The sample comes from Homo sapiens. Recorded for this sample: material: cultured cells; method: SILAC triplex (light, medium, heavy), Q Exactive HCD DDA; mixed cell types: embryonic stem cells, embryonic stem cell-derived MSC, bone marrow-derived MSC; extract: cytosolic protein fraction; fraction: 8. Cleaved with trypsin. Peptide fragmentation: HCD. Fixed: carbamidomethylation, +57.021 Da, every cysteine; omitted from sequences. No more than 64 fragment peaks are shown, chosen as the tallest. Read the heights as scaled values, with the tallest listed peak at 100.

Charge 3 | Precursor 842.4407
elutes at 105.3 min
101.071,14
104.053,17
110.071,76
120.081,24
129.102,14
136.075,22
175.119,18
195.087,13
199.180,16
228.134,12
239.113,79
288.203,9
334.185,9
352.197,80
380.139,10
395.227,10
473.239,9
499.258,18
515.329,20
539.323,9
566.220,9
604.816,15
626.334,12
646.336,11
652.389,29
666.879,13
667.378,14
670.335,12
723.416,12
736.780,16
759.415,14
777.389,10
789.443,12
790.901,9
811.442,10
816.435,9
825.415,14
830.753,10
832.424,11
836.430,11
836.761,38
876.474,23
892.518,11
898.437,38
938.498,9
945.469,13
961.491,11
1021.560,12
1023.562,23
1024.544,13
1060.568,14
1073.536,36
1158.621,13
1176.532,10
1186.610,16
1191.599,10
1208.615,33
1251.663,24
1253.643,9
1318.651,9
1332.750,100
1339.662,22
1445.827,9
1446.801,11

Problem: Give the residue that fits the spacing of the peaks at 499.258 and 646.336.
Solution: Gap of 147.078 observed, consistent with residue mass 147.068 for phenylalanine (F).

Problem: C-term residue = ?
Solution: R, that is, arginine.

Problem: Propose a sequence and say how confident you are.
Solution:
1. QRVDFLGEAGIMGQFSHHNIIR, probability 0.90

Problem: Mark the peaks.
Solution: 175.119: y1 | 288.203: y2 | 515.329: y4 | 652.389: y5 | 789.443: y6 | 395.227: y6²⁺ | 876.474: y7 | 1023.562: y8 | 1208.615: y10 | 604.816: y10²⁺ | 1339.662: y11 | 670.335: y11²⁺ | 790.901: y14²⁺ | 499.258: b4 | 646.336: b5 | 759.415: b6 | 816.435: b7 | 945.469: b8 | 473.239: b8²⁺ | 1073.536: b10 | 1186.610: b11 | 825.415: b15²⁺ | 1191.599: y10-NH3 | 101.071: a1 | 1158.621: a11 | 836.430: prec-H2O³⁺ | 836.761: prec-NH3³⁺ | 228.134: internal NI | 104.053: imm. M | 110.071: imm. H | 120.081: imm. F